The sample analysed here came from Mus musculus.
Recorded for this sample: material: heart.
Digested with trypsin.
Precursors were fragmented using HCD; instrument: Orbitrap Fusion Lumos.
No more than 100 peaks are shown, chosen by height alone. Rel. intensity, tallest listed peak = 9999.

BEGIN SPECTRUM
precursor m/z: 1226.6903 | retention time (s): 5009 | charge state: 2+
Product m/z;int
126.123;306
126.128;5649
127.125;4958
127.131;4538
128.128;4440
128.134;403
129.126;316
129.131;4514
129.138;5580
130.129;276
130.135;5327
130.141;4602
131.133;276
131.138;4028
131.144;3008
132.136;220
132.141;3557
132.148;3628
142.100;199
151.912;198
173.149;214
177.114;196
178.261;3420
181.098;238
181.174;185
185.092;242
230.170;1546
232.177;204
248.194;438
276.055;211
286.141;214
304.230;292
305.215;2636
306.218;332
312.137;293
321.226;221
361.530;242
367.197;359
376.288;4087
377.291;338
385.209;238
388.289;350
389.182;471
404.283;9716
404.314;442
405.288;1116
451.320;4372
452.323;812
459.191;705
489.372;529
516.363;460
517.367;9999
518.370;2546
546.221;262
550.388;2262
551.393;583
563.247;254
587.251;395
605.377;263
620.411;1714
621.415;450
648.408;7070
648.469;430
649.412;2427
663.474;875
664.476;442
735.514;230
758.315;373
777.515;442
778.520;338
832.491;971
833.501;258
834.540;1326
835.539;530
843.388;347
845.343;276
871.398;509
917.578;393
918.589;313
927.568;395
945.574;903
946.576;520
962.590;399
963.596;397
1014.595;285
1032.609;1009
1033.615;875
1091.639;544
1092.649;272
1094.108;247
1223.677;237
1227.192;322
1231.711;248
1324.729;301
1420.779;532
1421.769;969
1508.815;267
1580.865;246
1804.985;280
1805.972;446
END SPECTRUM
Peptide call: [TMTpro]-VLMPSLSPTMEQGNIVK[TMTpro]
ID confidence: firm, 99%
Modified residues: a TMTpro tag on the N-terminus and a TMTpro tag on K17 | Elemental formula: C96[13C]14H188N22[15N]4O31S2 | Cleavages seen: 13 of 16 | Measured neutral mass: 2451.366 Da | Residues the ladder does not order: P4-S5, P8-M10
Matched peaks:
- reporter, 126.123
- reporter, 126.128
- reporter, 127.125
- reporter, 127.131
- reporter, 128.128
- reporter, 128.134
- reporter, 129.126
- reporter, 129.131
- reporter, 129.138
- reporter, 130.129
- reporter, 130.135
- reporter, 130.141
- reporter, 131.133
- reporter, 131.138
- reporter, 131.144
- reporter, 132.136
- reporter, 132.141
- reporter, 132.148
- PS internal, 185.092
- SPT internal, 286.141
- cleaved tag, 305.215
- cleaved tag M+1, 306.218
- a1, 376.288
- a1 M+1, 377.291
- PSLS internal, 385.209
- b1, 404.283
- b1 M+1, 405.288
- y1, 451.320
- y1 M+1, 452.323
- PTME internal, 459.191
- a2, 489.372
- b2, 517.367
- b2 M+1, 518.370
- y2, 550.388
- y2 M+1, 551.393
- PTMEQ internal, 587.251
- a3, 620.411
- a3 M+1, 621.415
- b3, 648.408
- b3 M+1, 649.412
- y3, 663.474
- y3 M+1, 664.476
- y4, 777.515
- y4 M+1, 778.520
- b5, 832.491
- b5 M+1, 833.501
- y5, 834.540
- y5 M+1, 835.539
- a6, 917.578
- a6 M+1, 918.589
- b6-H2O, 927.568
- b6, 945.574
- b6 M+1, 946.576
- y6, 962.590
- y6 M+1, 963.596
- b7-H2O, 1014.595
- b7, 1032.609
- b7 M+1, 1033.615
- y7, 1091.639
- y7 M+1, 1092.649
- y10, 1420.779
- y14, 1804.985